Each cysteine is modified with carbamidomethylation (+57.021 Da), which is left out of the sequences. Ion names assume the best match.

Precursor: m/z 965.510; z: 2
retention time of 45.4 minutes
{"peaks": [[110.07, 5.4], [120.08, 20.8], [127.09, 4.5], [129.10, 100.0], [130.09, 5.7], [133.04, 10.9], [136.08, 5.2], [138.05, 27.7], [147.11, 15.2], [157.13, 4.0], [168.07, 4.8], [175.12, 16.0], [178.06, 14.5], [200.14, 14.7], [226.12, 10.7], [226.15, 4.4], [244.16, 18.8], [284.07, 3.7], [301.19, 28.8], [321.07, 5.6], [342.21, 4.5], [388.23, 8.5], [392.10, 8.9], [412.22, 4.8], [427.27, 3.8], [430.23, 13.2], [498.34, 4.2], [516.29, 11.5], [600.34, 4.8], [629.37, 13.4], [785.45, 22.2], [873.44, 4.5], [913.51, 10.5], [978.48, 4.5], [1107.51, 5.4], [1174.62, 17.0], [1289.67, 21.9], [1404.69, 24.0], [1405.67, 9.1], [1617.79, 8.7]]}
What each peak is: y1 at 175.12; y3 at 388.23; y4 at 516.29; y5 at 629.37; y7 at 785.45; y8 at 913.51; y10 at 1174.62; y11 at 1289.67; y12 at 1404.69; y15 at 1617.79; y16^2+ at 873.44; b5 at 427.27; a2 at 157.13; KGGV internal at 342.21; imm F at 120.08
ID: IAKGGVN(+0.98)DNFQGVLQNVR (99%)
Modifications: deamidation on N7; Backbone bonds with an ion: 12 of 17; Protein match: Thrombospondin-1 (THBS1, P07996); Protein positions: 199-216; Observed mass: 1929.005 Da; Order taken from the database: I1-A2, N9-F10, G12-V13, N16-V17

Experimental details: Species of origin: Homo sapiens. Sample details: strain: HUVEC (primary human umbilical vein endothelial cells); material: cell culture supernatant (secretome); treatment: interleukin-1 beta; method: shotgun LC-MS/MS, Q Exactive. The peptides come from proteins digested with trypsin. Fragmentation was done with HCD.